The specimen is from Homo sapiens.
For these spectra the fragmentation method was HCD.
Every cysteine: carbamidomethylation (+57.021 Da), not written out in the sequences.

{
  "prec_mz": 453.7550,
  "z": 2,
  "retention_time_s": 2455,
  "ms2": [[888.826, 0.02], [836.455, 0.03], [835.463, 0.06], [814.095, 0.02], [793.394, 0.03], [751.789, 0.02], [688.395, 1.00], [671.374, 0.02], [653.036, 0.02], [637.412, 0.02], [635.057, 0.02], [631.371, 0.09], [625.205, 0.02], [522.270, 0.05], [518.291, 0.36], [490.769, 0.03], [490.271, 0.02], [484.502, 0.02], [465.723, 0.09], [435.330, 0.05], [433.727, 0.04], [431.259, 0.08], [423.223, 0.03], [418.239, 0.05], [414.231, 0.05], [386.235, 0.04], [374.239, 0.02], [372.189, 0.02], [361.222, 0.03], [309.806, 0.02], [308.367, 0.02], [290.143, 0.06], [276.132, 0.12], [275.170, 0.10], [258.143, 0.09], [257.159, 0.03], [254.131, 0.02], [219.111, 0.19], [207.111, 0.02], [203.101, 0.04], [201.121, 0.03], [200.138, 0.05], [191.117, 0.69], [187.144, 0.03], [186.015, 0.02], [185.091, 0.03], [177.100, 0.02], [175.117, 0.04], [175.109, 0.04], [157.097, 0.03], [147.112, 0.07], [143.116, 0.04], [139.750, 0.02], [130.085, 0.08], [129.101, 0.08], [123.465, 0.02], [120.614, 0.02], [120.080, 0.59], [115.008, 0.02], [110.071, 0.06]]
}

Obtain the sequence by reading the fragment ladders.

Given a precursor m/z of 453.7550 and a charge of 2+, the neutral mass equals 905.495 Da.

y series, C-terminal residue first, counted from water plus a proton (19.018):
y1 147.112: +128.094 = K
y2 275.170: +128.058 = Q
y3 374.239: +99.069 = V
y4 431.259: +57.020 = G
y5 518.291: +87.032 = S
y6 631.371: +113.080 = L/I
y7 688.395: +57.024 = G
y8 835.463: +147.068 = F
What remains between the final y ion and the whole peptide (MH+)? 71.04 = A

The b ladder begins at 1.007 (a proton) and is read from the N-terminus:
b2 219.111: +218.104 = a gap that fits A + F (order open)
b3 276.132: +57.021 = G

Sequence matched: AFGISGVQK (theoretical mass 905.497 Da). The masses do not tell L from I, so that choice is not read from the ladders.

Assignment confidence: 99%
Matched peaks: imm. F = 120.080; y1-18 = 129.101; y1-17 = 130.085; y1 = 147.112; internal GV = 157.097; a2 = 191.117; internal IS = 201.121; b2 = 219.111; y2-18 = 257.159; y2-17 = 258.143; y2 = 275.170; b3 = 276.132; y3 = 374.239; y4-17 = 414.231; y8^2 = 418.239; y4 = 431.259; y5 = 518.291; y6 = 631.371; y7-17 = 671.374; y7 = 688.395; y8 = 835.463